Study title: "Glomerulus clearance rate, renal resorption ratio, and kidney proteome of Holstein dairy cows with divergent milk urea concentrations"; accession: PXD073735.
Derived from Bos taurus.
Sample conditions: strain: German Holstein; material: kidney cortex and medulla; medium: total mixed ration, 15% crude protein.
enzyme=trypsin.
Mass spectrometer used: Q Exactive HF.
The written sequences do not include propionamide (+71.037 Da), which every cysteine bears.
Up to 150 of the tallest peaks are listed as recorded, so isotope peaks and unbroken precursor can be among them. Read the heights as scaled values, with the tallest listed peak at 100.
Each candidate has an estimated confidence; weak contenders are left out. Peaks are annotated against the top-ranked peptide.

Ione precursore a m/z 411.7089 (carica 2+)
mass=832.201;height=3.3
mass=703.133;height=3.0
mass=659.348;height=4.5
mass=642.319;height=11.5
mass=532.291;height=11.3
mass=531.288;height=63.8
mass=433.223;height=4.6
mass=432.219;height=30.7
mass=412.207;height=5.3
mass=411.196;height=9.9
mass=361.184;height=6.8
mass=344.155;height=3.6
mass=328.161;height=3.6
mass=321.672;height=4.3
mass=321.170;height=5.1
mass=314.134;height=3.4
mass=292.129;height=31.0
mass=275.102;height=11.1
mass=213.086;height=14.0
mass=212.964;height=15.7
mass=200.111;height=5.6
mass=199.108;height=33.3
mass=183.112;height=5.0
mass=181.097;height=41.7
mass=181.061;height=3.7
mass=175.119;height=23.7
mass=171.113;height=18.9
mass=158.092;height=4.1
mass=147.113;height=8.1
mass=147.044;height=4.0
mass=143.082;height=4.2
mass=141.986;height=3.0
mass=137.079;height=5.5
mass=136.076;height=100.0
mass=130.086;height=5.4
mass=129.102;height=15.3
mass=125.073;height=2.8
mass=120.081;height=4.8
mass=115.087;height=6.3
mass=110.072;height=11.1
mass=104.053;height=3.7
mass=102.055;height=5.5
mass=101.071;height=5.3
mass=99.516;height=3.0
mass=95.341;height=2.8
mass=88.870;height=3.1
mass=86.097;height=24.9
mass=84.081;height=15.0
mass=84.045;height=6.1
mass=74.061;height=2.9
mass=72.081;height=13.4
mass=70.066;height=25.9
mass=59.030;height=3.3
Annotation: 175.119 y1 +R, 361.184 y3 +AD, 432.219 y4 +A, 531.288 y5 +V, 659.348 y6 +Q, 292.129 b2 +YQ, 158.092 y1-NH3, 344.155 y3-NH3, 642.319 y6-NH3, 321.170 y6-H2O^2, 275.102 b2-NH3, 115.087 int(AA-CO), 143.082 int(AA), 171.113 int(VA), 72.081 immonium V, 84.045 immonium Q-NH3, 101.071 immonium Q, 136.076 immonium Y, 137.079 immonium Y 13C, 321.672 y6-H2O^2 13C, 433.223 y4 13C, 532.291 y5 13C
Putative IDs: {"YQVAADR": "very strong"}
Precursor error: +0.1 ppm; Protein: m7GpppX diphosphatase (DCPS, Q8MJJ7); Species: Bos taurus; Observed mass: 821.403 Da